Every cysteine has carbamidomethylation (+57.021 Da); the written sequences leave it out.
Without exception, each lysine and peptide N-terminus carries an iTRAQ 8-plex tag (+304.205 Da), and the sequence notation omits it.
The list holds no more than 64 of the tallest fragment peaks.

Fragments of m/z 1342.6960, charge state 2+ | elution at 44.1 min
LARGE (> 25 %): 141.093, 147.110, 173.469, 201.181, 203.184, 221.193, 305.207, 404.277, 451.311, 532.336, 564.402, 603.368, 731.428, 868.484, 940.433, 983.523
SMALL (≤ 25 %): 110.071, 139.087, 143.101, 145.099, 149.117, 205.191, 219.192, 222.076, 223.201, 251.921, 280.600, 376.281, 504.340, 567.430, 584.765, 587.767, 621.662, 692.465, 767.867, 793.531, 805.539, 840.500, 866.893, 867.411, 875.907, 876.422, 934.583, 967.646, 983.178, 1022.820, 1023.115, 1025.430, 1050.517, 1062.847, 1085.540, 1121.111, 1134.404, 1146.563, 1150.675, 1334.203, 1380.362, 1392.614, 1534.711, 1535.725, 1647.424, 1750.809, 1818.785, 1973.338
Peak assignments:
y1: 451.311
y2: 564.402
y3: 692.465
y4: 805.539
y5: 934.583
y7: 1150.675
b1: 404.277
b2: 532.336
b3: 603.368
b4: 731.428
b5: 868.484
b6: 983.523
b7: 1146.563
b11: 1534.711
b11(2+): 767.867
b13: 1750.809
b13(2+): 875.907
b14(2+): 940.433
b13-H2O(2+): 866.893
b13-NH3(2+): 867.411
a1: 376.281
a2: 504.340
prec-NH3(2+): 1334.203
Imm-H: 110.071
b11 isotope: 1535.725
Best match: VQAQHDYTATDTDELQLK
Probability correct: 0.99
Mods: only the fixed ones
Precursor mass error: -5.2 ppm
Cleavages seen: 13 of 17
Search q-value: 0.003
Observed mass: 2683.377 Da
Stretches of unproven order: T8-D11, T12-D13

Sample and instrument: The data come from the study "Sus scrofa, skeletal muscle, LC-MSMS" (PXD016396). Sample origin: Sus scrofa domesticus. The proteins underwent trypsin digestion. The fragmentation method was HCD, and the measurements were made on Orbitrap Fusion.